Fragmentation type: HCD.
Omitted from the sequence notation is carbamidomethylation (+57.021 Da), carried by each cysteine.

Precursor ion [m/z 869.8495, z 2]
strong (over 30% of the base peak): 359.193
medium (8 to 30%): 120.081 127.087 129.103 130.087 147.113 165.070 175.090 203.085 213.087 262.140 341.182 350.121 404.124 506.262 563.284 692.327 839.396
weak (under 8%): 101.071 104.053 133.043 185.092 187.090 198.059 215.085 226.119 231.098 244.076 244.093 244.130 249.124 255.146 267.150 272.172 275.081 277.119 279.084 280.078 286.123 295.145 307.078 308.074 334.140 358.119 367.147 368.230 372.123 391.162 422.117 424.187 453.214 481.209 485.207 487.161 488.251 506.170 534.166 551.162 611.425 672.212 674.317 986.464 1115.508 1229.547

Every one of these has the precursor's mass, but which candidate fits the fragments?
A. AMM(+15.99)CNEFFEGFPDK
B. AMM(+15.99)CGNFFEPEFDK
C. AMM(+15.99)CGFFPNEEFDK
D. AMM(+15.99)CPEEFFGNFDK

A
Tally of matched b and y ions: 12 for A, 5 for B, 5 for C and 5 for D.

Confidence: 98%
Fragment assignments: 147.11 -> y1; 262.14 -> y2; 359.19 -> y3; 506.26 -> y4; 563.28 -> y5; 692.33 -> y6; 839.40 -> y7; 986.46 -> y8; 1115.51 -> y9; 1229.55 -> y10; 203.09 -> b2; 350.12 -> b3; 129.10 -> y1-18; 130.09 -> y1-17; 244.13 -> y2-18; 341.18 -> y3-18; 488.25 -> y4-18; 674.32 -> y6-18; 286.12 -> b3-64; 175.09 -> a2; 185.09 -> int. PD-28; 213.09 -> int. PD; 244.09 -> int. NE; 249.12 -> int. EF-28; 267.15 -> int. FF-28; 275.08 -> int. CN; 277.12 -> int. EF; 279.08 -> int. MM(+15.99); 280.08 -> int. M(+15.99)C-28; 295.15 -> int. FF; 308.07 -> int. M(+15.99)C; 334.14 -> int. FEG; 391.16 -> int. NEF; 404.12 -> int. CNE; 422.12 -> int. M(+15.99)CN; 424.19 -> int. EFF; 481.21 -> int. FFEG; 551.16 -> int. M(+15.99)CNE; 104.05 -> imm. M; 120.08 -> imm. F; 133.04 -> imm. C(cam)